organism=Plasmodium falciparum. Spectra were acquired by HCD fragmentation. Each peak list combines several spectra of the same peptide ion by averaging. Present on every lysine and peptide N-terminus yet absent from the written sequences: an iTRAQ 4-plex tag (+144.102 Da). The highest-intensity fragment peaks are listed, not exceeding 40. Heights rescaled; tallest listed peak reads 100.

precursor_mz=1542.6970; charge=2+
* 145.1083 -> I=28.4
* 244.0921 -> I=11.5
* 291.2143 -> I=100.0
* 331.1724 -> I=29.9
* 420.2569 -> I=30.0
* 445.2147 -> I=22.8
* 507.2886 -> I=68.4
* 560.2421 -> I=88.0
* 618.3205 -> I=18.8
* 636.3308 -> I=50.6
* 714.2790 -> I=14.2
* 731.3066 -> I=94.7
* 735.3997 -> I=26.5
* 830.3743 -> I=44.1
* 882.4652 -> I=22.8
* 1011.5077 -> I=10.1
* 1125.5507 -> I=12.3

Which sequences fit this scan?
ADNDGNVSQNSNNELNENEFVESEK
Match probability: 99%

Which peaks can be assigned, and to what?
y1: 291.2143
b6: 731.3066
b4: 560.2421
y3: 507.2886
y4: 636.3308
b7: 830.3743
y2: 420.2569
b2: 331.1724
tag ion: 145.1083
y5: 735.3997
b3: 445.2147
y6: 882.4652
y4-H2O: 618.3205
b6-NH3: 714.2790
y8: 1125.5507
internal-NE: 244.0921
y7: 1011.5077

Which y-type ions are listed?
y1, y2, y3, y4, y5, y6, y7 and y8.

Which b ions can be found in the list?
b2, b3, b4, b6 and b7.

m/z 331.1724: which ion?
Ion: b2. m/z: 331.1724. Corresponds to the first 2 residues (AD), charge 1+.